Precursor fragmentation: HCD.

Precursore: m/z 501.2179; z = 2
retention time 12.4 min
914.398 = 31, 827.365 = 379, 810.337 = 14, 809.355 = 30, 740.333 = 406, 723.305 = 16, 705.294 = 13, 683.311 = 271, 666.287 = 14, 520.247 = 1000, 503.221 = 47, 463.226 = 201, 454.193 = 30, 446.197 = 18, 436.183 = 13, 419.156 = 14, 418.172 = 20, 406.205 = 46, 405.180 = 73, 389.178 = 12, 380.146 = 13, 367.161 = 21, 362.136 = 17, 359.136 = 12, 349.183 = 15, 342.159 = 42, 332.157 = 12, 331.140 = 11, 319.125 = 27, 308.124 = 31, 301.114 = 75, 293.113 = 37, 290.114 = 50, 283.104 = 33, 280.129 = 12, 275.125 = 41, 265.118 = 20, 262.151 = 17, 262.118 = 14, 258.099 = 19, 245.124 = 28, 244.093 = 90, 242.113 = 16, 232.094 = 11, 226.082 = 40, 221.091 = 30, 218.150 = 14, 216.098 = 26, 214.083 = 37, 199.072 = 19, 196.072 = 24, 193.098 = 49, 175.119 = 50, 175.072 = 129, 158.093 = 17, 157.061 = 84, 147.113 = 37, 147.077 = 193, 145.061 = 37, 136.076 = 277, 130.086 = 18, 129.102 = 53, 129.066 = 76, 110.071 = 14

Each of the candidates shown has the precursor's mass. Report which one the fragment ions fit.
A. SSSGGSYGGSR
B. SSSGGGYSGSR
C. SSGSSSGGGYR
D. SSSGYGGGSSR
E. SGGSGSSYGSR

SSSGYGGGSSR, labeled D.

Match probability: 99%
Ion assignments:
imm(Y): 136.076
int. SG: 145.061
a2: 147.077
b2-H2O: 157.061
y1-NH3: 158.093
b2: 175.072
y1: 175.119
int. GY-CO: 193.098
int. SSG-H2O: 214.083
int. GY: 221.091
int. SSG: 232.094
b3-H2O: 244.093
y2-NH3: 245.124
y2: 262.151
int. SGY-H2O: 290.114
b4-H2O: 301.114
int. SGY: 308.124
b4: 319.125
y3-NH3: 332.157
y7^2+: 342.159
y3: 349.183
y4-NH3: 389.178
y9-H2O^2+: 405.180
y4: 406.205
y5-NH3: 446.197
y5: 463.226
y6-NH3: 503.221
y6: 520.247
y7-NH3: 666.287
y7: 683.311
y8-NH3: 723.305
y8: 740.333
y9-H2O: 809.355
y9-NH3: 810.337
y9: 827.365
y10: 914.398